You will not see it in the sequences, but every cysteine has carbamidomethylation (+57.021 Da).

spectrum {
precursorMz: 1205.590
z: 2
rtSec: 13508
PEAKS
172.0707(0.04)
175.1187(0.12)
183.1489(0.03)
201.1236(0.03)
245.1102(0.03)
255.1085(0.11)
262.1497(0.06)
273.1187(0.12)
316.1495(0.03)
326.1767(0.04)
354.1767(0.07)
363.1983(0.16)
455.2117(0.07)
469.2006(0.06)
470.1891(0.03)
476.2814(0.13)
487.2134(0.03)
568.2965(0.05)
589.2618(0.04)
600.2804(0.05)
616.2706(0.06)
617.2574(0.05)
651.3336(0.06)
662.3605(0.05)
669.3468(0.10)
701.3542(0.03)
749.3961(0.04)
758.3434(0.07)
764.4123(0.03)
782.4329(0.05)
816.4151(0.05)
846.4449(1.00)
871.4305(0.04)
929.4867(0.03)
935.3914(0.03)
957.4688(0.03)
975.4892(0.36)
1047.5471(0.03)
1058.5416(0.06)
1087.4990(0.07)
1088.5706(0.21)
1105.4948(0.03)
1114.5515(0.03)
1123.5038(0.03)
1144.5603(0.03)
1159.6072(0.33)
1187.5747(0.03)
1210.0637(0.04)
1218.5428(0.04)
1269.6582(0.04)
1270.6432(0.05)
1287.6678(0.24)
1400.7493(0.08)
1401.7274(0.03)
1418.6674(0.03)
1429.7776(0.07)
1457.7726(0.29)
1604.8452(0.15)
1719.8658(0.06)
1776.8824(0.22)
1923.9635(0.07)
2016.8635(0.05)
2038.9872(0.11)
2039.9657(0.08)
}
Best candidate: GNTVDFGDFGLQALEPSWITSR
Confidence in the match: confident, 99%
Chemical formula: C108H160N28O35
Calculated monoisotopic mass: 2409.1601 Da
Share of listed intensity explained: 78%
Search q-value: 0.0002
Measured neutral mass: 2409.165 Da
Order not fixed by the main ion series: G1-N2
Peak identities: b2 = 172.07, y1 = 175.12, internal TV = 201.12, b3-H2O = 255.11, y2 = 262.15, b3 = 273.12, internal TVD = 316.15, b4-H2O = 354.18, y3 = 363.20, b5-H2O = 469.20, b5-NH3 = 470.19, y4 = 476.28, b5 = 487.21, b6-H2O = 616.27, b6-NH3 = 617.26, y5 = 662.36, y6 = 749.40, y7 = 846.44, b9-H2O = 935.39, y8-H2O = 957.47, y8 = 975.49, y9 = 1088.57, b11-H2O = 1105.49, b11 = 1123.50, y10 = 1159.61, y11-H2O = 1269.66, y11-NH3 = 1270.64, y11 = 1287.67, y12 = 1400.75, b14-NH3 = 1418.67, y13 = 1457.77, y14 = 1604.85, y15 = 1719.87, y16 = 1776.88, y17 = 1923.96, y18 = 2038.99

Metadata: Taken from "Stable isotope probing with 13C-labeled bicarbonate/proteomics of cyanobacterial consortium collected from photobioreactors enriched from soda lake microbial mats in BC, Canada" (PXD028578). Origin (species): Phormidium sp. OSCR. Sample details: material: cell pellet; treatment: 13C-bicarbonate (2% 13C); setting: stirred photobioreactor, 16:8 h light:dark. Peptides were produced with trypsin as the protease. Spectra were acquired by HCD fragmentation; the instrument was Q Exactive.